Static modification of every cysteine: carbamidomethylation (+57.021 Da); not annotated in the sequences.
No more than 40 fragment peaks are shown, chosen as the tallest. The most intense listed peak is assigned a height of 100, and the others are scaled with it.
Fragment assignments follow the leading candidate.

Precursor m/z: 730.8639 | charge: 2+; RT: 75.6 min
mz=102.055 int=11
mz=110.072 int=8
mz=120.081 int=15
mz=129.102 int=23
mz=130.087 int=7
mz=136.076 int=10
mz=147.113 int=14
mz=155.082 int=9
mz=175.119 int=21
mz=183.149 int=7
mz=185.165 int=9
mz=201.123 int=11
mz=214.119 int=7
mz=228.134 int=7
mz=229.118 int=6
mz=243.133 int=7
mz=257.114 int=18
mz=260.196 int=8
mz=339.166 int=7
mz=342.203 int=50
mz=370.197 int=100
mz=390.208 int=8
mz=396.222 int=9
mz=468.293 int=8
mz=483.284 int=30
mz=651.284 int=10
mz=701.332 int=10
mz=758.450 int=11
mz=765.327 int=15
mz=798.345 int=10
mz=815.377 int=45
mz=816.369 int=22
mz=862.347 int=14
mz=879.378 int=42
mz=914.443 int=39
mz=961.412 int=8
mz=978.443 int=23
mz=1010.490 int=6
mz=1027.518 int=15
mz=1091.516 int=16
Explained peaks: {"370.20": "b3", "342.20": "a3", "815.38": "y8-CH4SO", "879.38": "y8", "914.44": "y9-CH4SO", "483.28": "b4", "978.44": "y9", "175.12": "y1", "257.11": "b2", "1091.52": "y10", "765.33": "y7", "862.35": "y8-NH3", "701.33": "y7-CH4SO", "651.28": "y6", "961.41": "y9-NH3", "390.21": "y3", "214.12": "int(VN)", "229.12": "a2"}
Putative IDs:
1) [+27.9949]-IDILVNNGGM[+15.9949]SQR | 85%
Monoisotopic mass: 1459.7089 Da
Intensity explained: 66%
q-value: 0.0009
Protein: Dehydrogenase/reductase SDR family member 7 (DHRS7, Q9Y394)
Observed mass: 1459.713 Da
Residues whose order the peaks leave open: I1-D2, G8-M10, S11-Q12

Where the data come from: In terms of species, the sample is from Homo sapiens. Conditions of this sample: strain: VCaP; material: prostate cancer cell line. Proteins were digested with trypsin. Spectra were acquired by HCD fragmentation; the instrument was Q Exactive Plus.